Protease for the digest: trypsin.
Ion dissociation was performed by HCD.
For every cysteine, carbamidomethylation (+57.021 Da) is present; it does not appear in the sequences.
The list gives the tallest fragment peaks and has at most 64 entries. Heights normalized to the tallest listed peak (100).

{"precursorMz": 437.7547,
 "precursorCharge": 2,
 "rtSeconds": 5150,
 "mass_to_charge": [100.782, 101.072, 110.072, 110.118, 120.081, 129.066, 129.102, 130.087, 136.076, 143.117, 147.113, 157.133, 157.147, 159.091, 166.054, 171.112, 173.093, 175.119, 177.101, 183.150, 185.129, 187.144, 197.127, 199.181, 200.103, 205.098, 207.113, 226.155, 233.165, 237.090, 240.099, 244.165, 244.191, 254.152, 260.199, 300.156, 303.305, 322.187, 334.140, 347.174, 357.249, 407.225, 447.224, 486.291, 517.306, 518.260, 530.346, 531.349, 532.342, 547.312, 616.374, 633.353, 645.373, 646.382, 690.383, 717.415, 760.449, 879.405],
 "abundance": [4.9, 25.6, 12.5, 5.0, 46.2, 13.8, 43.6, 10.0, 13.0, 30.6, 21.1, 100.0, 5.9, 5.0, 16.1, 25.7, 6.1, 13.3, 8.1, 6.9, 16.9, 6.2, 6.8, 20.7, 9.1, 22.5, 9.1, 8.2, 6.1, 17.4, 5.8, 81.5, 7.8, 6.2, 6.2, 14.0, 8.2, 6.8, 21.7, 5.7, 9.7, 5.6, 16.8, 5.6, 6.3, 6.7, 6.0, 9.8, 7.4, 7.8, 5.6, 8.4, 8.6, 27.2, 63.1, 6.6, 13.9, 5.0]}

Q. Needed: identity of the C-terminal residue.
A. Lysine, i.e. K.

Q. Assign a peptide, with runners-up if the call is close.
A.
1) ALGFELPK	0.99

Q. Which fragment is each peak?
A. immonium F (120.081) | y1-H2O (129.102) | y1-NH3 (130.087) | int LG-CO (143.117) | y1 (147.113) | a2 (157.133) | int LG (171.112) | int GF-CO (177.101) | b2 (185.129) | int GF (205.098) | y2-H2O (226.155) | y2 (244.165) | int GFE (334.140) | y3 (357.249) | int LGFE (447.224) | y4 (486.291) | b5 (518.260) | y5 (633.353) | y6 (690.383)